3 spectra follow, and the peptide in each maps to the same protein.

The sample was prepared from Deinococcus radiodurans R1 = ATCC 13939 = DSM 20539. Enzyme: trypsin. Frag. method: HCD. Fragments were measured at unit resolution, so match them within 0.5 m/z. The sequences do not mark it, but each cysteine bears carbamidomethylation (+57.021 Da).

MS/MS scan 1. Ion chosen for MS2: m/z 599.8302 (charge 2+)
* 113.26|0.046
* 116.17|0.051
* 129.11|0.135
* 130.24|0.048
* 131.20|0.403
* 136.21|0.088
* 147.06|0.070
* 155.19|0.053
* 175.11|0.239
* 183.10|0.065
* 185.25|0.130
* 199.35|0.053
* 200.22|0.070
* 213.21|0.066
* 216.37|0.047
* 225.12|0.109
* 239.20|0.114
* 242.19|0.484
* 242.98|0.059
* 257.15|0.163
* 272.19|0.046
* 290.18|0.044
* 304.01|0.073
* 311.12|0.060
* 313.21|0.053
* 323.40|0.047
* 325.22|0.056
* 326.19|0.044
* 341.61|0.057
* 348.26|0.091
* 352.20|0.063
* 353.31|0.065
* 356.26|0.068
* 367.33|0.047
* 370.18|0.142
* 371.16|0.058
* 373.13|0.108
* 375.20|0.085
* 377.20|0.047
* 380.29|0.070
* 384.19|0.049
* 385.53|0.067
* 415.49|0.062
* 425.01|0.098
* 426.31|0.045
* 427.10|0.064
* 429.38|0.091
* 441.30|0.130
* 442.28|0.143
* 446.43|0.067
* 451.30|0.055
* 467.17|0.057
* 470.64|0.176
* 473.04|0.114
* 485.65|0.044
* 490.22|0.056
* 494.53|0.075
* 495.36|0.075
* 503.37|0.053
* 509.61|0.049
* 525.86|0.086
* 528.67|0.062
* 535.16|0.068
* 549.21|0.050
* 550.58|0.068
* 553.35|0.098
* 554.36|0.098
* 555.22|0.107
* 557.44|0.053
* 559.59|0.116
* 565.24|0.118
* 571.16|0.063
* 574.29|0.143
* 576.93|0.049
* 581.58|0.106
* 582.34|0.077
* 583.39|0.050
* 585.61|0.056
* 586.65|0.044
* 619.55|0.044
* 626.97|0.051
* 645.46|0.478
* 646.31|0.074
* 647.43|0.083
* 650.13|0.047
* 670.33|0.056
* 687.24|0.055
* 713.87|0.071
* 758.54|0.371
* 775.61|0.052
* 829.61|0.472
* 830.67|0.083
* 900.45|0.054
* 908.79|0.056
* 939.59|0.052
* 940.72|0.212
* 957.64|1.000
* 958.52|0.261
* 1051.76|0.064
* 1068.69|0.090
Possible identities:
1. LQQALAQAAER (99%)
Peak identities:
* 175.11 = y1
* 225.12 = b2-NH3
* 242.19 = b2
* 352.20 = b3-H2O
* 353.31 = b3-NH3
* 370.18 = b3
* 375.20 = y3
* 429.38 = y4-NH3
* 441.30 = b4
* 446.43 = y4
* 554.36 = b5
* 574.29 = y5
* 645.46 = y6
* 646.31 = y6 M+1
* 758.54 = y7
* 829.61 = y8
* 830.67 = y8 M+1
* 939.59 = y9-H2O
* 957.64 = y9
* 958.52 = y9 M+1
* 1068.69 = y10-NH3

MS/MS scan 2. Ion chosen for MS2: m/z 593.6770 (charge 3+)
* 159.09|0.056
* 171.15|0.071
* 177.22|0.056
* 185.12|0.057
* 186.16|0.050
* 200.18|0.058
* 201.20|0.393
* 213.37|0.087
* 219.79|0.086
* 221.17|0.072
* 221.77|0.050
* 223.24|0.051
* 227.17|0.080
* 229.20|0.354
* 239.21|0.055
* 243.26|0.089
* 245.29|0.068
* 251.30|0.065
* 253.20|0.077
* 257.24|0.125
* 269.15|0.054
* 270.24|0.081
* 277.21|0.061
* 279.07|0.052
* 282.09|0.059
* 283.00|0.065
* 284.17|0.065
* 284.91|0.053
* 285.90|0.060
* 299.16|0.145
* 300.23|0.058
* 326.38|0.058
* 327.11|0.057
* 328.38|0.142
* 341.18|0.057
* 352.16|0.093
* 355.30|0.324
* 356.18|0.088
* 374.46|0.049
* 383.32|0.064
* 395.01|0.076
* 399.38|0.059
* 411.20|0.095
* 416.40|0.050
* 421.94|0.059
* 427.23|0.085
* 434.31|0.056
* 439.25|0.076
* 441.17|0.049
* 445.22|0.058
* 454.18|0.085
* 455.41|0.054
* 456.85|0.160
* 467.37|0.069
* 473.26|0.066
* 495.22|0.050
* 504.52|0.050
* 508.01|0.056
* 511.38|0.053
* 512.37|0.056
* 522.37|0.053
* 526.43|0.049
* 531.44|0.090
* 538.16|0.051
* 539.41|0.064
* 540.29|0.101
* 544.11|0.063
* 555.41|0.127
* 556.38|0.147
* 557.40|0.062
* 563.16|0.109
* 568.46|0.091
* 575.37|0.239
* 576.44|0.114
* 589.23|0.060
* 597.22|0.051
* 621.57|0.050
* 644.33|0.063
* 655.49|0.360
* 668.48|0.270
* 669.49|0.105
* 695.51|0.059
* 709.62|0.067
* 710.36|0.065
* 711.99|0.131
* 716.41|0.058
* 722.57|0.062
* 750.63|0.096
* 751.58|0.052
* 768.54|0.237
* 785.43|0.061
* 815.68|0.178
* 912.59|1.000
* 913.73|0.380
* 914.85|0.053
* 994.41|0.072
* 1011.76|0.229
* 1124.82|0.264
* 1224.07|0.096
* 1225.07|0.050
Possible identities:
1. VEAGQAVLVPFLTHLGK (99%)
Peak identities:
* 201.20 = a2
* 229.20 = b2
* 243.26 = b5(2+)
* 328.38 = b7(2+)
* 434.31 = b9(2+)
* 456.85 = y8(2+)
* 467.37 = b5-H2O
* 555.41 = y5
* 556.38 = b6
* 557.40 = b6 M+1
* 563.16 = y10(2+)
* 655.49 = b7
* 668.48 = y6
* 669.49 = y6 M+1
* 711.99 = y13(2+)
* 768.54 = b8
* 815.68 = y7
* 912.59 = y8
* 913.73 = y8 M+1
* 1011.76 = y9
* 1124.82 = y10

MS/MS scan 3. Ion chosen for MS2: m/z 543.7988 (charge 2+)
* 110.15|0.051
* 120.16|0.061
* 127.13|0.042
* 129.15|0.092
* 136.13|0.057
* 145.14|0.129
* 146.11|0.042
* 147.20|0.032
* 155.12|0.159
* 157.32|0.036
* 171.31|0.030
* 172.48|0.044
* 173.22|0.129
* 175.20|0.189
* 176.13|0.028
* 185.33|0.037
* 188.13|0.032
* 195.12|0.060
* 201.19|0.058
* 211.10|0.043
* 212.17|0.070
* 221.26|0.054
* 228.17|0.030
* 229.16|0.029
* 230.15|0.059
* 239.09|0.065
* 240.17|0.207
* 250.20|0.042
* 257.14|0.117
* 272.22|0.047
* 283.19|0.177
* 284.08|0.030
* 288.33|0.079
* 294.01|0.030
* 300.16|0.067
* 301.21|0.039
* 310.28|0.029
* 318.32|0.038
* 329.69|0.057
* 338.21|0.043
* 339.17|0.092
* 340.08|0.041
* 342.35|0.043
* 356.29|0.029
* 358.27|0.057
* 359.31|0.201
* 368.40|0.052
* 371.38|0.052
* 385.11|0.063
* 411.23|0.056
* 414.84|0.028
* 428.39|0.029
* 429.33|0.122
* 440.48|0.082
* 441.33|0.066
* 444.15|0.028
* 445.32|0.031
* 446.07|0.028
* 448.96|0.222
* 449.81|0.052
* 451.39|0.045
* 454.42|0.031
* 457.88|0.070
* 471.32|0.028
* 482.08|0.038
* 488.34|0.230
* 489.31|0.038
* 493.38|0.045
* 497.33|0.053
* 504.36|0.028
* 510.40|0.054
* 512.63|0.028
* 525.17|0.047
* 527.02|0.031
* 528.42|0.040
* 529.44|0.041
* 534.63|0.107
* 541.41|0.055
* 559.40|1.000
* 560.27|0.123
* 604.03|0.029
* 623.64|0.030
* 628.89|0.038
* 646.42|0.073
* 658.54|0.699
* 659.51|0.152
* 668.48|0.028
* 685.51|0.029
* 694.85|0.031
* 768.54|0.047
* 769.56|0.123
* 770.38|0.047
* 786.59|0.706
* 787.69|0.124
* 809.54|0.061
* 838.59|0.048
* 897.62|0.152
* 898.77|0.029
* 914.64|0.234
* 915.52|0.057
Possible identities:
1. ATQQVAEALR (99%)
Peak identities:
* 145.14 = a2
* 155.12 = b2-H2O
* 173.22 = b2
* 175.20 = y1
* 283.19 = b3-H2O
* 288.33 = y2
* 342.35 = y3-NH3
* 359.31 = y3
* 411.23 = b4-H2O
* 429.33 = b4
* 448.96 = y8-H2O(2+)
* 471.32 = y4-NH3
* 488.34 = y4
* 489.31 = y4 M+1
* 510.40 = b5-H2O
* 528.42 = b5
* 541.41 = y5-H2O
* 559.40 = y5
* 560.27 = y5 M+1
* 658.54 = y6
* 659.51 = y6 M+1
* 768.54 = y7-H2O
* 769.56 = y7-NH3
* 770.38 = y7-NH3 M+1
* 786.59 = y7
* 787.69 = y7 M+1
* 897.62 = y8-NH3
* 898.77 = y8-NH3 M+1
* 914.64 = y8
* 915.52 = y8 M+1

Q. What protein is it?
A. Ribosomal protein S2-related protein (DR_2241, Q9RS86).

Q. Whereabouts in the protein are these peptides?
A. ATQQVAEALR (20-29), VEAGQAVLVPFLTHLGK (200-216), LQQALAQAAER (222-232).

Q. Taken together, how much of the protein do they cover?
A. The peptides cover 38 of the 472 residues, i.e. 8%.